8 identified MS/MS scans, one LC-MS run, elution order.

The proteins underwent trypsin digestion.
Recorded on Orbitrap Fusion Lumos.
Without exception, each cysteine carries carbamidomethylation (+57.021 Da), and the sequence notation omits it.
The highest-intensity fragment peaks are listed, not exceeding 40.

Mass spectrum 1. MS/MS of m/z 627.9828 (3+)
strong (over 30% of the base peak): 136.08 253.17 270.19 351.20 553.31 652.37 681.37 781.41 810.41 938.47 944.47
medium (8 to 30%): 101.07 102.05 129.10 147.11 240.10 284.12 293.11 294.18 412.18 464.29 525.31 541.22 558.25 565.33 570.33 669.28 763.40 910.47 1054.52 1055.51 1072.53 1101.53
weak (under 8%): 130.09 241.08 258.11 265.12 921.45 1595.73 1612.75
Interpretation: IRPGEQEQYESTIGFK
Estimated probability: 0.99
Intensity explained: 97%
Cleavages seen: 12 of 15
Residues the ladder does not order: I1-R2, P3-E5
Labelled peaks: {"101.07": "immonium Q", "102.05": "immonium E", "129.10": "y1-H2O", "130.09": "y1-NH3", "136.08": "immonium Y", "147.11": "y1", "240.10": "int EQ-H2O", "253.17": "b2-NH3", "258.11": "int EQ", "265.12": "int YE-CO", "270.19": "b2", "284.12": "int PGE", "293.11": "int YE", "294.18": "y2", "351.20": "y3", "412.18": "int PGEQ", "464.29": "y4", "525.31": "a5", "541.22": "int PGEQE", "553.31": "b5", "565.33": "y5", "652.37": "y6", "669.28": "int PGEQEQ", "681.37": "b6", "763.40": "y7-H2O", "781.41": "y7", "810.41": "b7", "910.47": "a8", "921.45": "b8-NH3", "938.47": "b8", "944.47": "y8", "1054.52": "y9-H2O", "1055.51": "y9-NH3", "1072.53": "y9", "1101.53": "b9", "1595.73": "y14-NH3", "1612.75": "y14"}

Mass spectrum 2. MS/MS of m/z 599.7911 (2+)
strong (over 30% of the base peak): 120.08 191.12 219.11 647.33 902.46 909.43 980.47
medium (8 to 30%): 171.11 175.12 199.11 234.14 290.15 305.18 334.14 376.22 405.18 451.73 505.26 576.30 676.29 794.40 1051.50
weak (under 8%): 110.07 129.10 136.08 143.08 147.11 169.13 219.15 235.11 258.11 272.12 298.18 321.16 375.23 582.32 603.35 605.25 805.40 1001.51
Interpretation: FAADFAAEAASK
Estimated probability: 0.99
Intensity explained: 72%
Cleavages seen: 11 of 11
Residues the ladder does not order: none
Labelled peaks: {"120.08": "immonium F", "129.10": "y1-H2O", "143.08": "int AA", "147.11": "y1", "191.12": "a2", "219.11": "b2", "234.14": "y2", "258.11": "int AAD", "272.12": "int AAE", "290.15": "b3", "305.18": "y3", "334.14": "int ADF", "376.22": "y4", "405.18": "b4", "505.26": "y5", "576.30": "y6", "647.33": "y7", "794.40": "y8", "909.43": "y9", "980.47": "y10", "1051.50": "y11"}

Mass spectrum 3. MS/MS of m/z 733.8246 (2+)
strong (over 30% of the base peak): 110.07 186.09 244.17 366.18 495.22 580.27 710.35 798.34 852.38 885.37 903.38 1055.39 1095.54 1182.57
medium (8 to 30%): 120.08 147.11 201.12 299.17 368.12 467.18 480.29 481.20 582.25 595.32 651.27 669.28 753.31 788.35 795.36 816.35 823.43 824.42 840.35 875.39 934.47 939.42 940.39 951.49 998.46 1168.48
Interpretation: ANLIDNCMEQMK
Estimated probability: 0.90
Intensity explained: 12%
Cleavages seen: 4 of 11
Residues the ladder does not order: A1-N2, D5-M11
Labelled peaks: {"147.11": "y1", "186.09": "b2", "299.17": "b3", "1055.39": "y8", "1168.48": "y9"}

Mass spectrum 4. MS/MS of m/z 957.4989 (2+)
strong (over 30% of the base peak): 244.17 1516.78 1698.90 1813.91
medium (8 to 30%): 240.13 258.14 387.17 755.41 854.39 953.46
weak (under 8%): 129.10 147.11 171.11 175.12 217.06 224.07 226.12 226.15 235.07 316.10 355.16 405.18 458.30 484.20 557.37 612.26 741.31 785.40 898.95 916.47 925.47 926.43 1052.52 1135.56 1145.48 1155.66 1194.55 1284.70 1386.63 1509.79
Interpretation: VASM[+15.9949]PQEEQELVVTIPK
Estimated probability: 0.99
Intensity explained: 38%
Cleavages seen: 10 of 16
Residues the ladder does not order: V1-A2, P5-Q6, E8-E10, L11-V12, T14-I15
Labelled peaks: {"129.10": "y1-H2O", "147.11": "y1", "171.11": "b2", "226.15": "y2-H2O", "240.13": "b3-H2O", "244.17": "y2", "258.14": "b3", "355.16": "int PQE", "387.17": "b4-H2O", "405.18": "b4", "458.30": "y4", "484.20": "int PQEE", "557.37": "y5", "612.26": "int PQEEQ", "741.31": "b7-H2O", "755.41": "y13^2+", "898.95": "y16-H2O^2+", "1145.48": "b10", "1155.66": "y10", "1194.55": "b11-CH4SO", "1284.70": "y11", "1509.79": "y13"}

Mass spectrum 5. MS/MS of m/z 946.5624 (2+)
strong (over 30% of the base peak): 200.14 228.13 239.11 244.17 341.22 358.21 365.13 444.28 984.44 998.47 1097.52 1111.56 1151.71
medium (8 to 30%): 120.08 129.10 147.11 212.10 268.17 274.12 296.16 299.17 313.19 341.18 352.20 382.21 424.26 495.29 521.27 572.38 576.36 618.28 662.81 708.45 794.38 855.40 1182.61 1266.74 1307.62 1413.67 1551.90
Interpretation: NILTAIDPAIANLKPSLK
Estimated probability: 0.90
Intensity explained: 41%
Cleavages seen: 7 of 17
Residues the ladder does not order: N1-I2, T4-I6, P8-L13, P15-L17
Labelled peaks: {"129.10": "y1-H2O", "147.11": "y1", "200.14": "a2", "228.13": "b2", "299.17": "int IAN", "313.19": "int KPS", "341.22": "b3", "424.26": "b4-H2O", "444.28": "y4", "495.29": "b5-H2O", "572.38": "y5", "576.36": "y11^2+", "1151.71": "y11", "1266.74": "y12", "1551.90": "y15"}

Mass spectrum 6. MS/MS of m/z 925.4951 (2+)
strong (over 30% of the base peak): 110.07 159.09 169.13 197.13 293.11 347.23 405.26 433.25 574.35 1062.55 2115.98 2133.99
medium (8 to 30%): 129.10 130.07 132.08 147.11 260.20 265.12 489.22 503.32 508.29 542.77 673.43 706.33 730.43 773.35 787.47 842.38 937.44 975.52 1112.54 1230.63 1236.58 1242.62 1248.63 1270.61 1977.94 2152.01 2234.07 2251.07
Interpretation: YELLTSANEVIVEEIK
Estimated probability: 0.90
Intensity explained: 10%
Cleavages seen: 4 of 15
Residues the ladder does not order: Y1-E2, L3-V10, I11-E14
Labelled peaks: {"129.10": "y1-H2O", "147.11": "y1", "260.20": "y2", "265.12": "a2", "293.11": "b2", "730.43": "y6"}

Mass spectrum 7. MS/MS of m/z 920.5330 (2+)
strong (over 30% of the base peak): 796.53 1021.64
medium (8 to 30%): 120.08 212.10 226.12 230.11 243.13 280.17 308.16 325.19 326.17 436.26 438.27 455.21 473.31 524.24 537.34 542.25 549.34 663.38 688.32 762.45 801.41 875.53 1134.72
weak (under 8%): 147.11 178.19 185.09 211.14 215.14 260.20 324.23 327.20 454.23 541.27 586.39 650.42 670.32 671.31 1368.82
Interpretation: QTLESFIPQPLINVIK
Estimated probability: 0.99
Intensity explained: 81%
Cleavages seen: 9 of 15
Residues the ladder does not order: Q1-T2, L3-E4, S5-F6, P8-Q9, P10-L11, N13-V14
Labelled peaks: {"120.08": "immonium F", "147.11": "y1", "211.14": "int IP", "212.10": "b2-H2O", "215.14": "int TL", "226.12": "int PQ", "230.11": "b2", "243.13": "int LE", "260.20": "y2", "324.23": "int PLI", "325.19": "b3-H2O", "326.17": "b3-NH3", "327.20": "int INV", "436.26": "int IPQP", "438.27": "int PLIN", "454.23": "b4-H2O", "455.21": "b4-NH3", "473.31": "y4", "537.34": "int PLINV", "549.34": "int PQPLI", "586.39": "y5", "650.42": "int PLINVI", "663.38": "int PQPLIN", "688.32": "b6-H2O", "796.53": "y7", "801.41": "b7-H2O", "1021.64": "y9", "1134.72": "y10", "1368.82": "y12"}

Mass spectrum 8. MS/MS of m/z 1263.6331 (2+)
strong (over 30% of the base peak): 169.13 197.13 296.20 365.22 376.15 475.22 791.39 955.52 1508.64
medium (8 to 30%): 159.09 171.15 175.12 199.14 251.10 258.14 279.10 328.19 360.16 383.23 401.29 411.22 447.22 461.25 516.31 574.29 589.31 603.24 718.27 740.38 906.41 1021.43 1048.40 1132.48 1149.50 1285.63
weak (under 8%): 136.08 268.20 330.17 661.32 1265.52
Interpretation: VVELDTLDNLETNDPNLDDLLR
Estimated probability: 0.90
Intensity explained: 20%
Cleavages seen: 7 of 21
Residues the ladder does not order: L4-E11, T12-D14, P15-D18
Labelled peaks: {"171.15": "a2", "175.12": "y1", "199.14": "b2", "328.19": "b3", "401.29": "y3", "516.31": "y4", "955.52": "y8", "1285.63": "y11"}